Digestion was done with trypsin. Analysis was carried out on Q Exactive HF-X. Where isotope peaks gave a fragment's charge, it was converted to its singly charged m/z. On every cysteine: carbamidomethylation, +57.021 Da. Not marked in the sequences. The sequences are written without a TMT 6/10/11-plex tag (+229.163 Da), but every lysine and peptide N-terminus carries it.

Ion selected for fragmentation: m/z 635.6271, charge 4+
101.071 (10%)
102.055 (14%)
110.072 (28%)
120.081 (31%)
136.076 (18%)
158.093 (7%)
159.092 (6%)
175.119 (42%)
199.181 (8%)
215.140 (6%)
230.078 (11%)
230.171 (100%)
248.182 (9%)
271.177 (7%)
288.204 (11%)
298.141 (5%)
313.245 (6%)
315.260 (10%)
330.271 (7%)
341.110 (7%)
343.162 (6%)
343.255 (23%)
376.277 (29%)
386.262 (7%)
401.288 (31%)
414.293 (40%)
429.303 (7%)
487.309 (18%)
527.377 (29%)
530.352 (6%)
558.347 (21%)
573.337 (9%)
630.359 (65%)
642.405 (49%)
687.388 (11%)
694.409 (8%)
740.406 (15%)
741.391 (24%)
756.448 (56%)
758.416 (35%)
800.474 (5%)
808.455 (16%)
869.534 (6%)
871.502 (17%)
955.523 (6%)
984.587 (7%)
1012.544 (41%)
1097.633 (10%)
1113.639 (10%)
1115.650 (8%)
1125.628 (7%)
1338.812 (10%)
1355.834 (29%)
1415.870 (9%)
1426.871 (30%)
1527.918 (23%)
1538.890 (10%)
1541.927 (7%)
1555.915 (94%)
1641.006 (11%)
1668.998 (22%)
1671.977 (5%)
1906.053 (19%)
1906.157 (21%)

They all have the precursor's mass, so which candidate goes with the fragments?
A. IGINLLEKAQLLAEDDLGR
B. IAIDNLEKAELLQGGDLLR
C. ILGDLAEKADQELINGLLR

Answer: B, IAIDNLEKAELLQGGDLLR.

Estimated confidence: confident, 99%
Interpreted peaks: imm Q (101.071) | imm E (102.055) | y1-NH3 (158.093) | y1 (175.119) | internal DN (230.078) | whole tag (230.171) | y2-NH3 (271.177) | y2 (288.204) | a1 (315.260) | internal IDN (343.162) | b1 (343.255) | y3 (401.288) | b2 (414.293) | internal KA (429.303) | internal EK (487.309) | b3 (527.377) | internal EKA (558.347) | y5 (573.337) | y6 (630.359) | b4 (642.405) | internal EKAE (687.388) | y7-H2O (740.406) | y7-NH3 (741.391) | b5 (756.448) | y7 (758.416) | b6 (869.534) | y8 (871.502) | y9 (984.587) | y10 (1113.639) | b8-NH3 (1338.812) | b8 (1355.834) | b9 (1426.871) | a10 (1527.918) | b10-NH3 (1538.890) | y12 (1541.927) | b10 (1555.915) | a11 (1641.006) | b11 (1668.998)